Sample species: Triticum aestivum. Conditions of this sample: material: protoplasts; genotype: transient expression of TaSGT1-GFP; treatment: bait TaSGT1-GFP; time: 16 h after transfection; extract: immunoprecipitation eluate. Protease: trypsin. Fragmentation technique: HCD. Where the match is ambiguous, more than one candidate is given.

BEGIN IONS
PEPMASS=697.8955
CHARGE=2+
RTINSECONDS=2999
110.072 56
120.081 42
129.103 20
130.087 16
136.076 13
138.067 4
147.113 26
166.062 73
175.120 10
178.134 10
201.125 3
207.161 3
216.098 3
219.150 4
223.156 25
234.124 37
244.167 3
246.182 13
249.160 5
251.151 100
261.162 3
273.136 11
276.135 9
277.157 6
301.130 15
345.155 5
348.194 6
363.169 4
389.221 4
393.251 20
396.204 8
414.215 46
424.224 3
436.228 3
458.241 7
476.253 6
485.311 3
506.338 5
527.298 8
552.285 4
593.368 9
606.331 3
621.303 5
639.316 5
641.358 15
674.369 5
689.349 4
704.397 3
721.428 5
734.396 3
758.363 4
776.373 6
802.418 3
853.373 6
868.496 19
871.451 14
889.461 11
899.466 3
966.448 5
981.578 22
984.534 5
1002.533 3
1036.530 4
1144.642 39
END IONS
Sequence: IHYIFQSIFVK (confidence 0.99)
Mods: none
Formula: C70H103N15O15
Monoisotopic mass: 1393.7758 Da
Share of listed intensity explained: 76%
Cleavages seen: 10 of 10
Precursor neutral mass: 1393.776 Da
Fragment assignments: 110.072 -> H immonium, 120.081 -> F immonium, 129.103 -> y1-H2O, 130.087 -> y1-NH3, 136.076 -> Y immonium, 147.113 -> y1, 201.125 -> int. SI, 216.098 -> int. QS, 223.156 -> a2, 246.182 -> y2, 249.160 -> int. YI-CO, 251.151 -> b2, 261.162 -> int. IF, 273.136 -> int. HY-CO, 276.135 -> int. FQ, 277.157 -> int. YI, 301.130 -> int. HY, 345.155 -> int. FQS-H2O, 348.194 -> int. SIF, 363.169 -> int. FQS, 389.221 -> int. IFQ, 393.251 -> y3, 396.204 -> b3-H2O, 414.215 -> b3, 424.224 -> int. YIF, 436.228 -> b7-H2O^2+, 476.253 -> int. IFQS, 506.338 -> y4, 527.298 -> b4, 552.285 -> int. YIFQ, 593.368 -> y5, 641.358 -> y10^2+, 674.369 -> b5, 704.397 -> y6-NH3, 721.428 -> y6, 802.418 -> b6, 868.496 -> y7, 871.451 -> b7-H2O, 889.461 -> b7, 981.578 -> y8, 984.534 -> b8-H2O, 1002.533 -> b8, 1144.642 -> y9